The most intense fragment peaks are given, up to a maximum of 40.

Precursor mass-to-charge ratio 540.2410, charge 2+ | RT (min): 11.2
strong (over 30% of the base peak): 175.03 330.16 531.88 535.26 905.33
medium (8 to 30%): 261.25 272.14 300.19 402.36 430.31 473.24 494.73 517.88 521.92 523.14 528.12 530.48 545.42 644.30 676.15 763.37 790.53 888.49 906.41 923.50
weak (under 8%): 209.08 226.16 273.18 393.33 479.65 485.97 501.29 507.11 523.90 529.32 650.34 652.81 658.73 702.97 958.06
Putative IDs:
- RC(cam)IDMNDR [0.99]
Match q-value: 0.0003 | Measured neutral mass: 1078.467 Da | Order not fixed by the main ion series: none
Fragment ions: y1 +R at 175.03 | y4 +MND at 535.26 | y5 +D at 650.34 | y6 +I at 763.37 | y7 +C(cam) at 923.50 | b3 +RC(cam)I at 430.31 | b4 +D at 545.42 | b5 +M at 676.15 | b6 +N at 790.53 | b7 +D at 905.33 | y2-H2O at 272.14 | b2-NH3 at 300.19 | b4-NH3 at 528.12 | b7-NH3 at 888.49 | a3 at 402.36 | b4-NH3 iso1 at 529.32 | b7 iso1 at 906.41

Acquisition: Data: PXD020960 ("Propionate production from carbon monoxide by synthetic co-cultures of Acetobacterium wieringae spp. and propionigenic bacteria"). Species listed for the study: Acetobacterium wieringae and Anaerotignum neopropionicum DSM 3847. Recorded for this sample: strain: Acetobacterium wieringae strain JM + Anaerotignum neopropionicum DSM 3847; material: cell pellet; treatment: carbon monoxide with 20 mM acetate; medium: basal medium with 1 mM formate, 0.1 g/L yeast extract, 20 mM acetate, CO/N2/CO2 (50:30:20) headspace; time: day 4; extract: SDS lysate, in-gel trypsin digest; fraction: gel slice 1. Proteins were proteolysed with trypsin. Mass spectrometer LTQ Orbitrap, fragmentation CID. Low-resolution MS/MS; allow 0.5 m/z on fragment masses.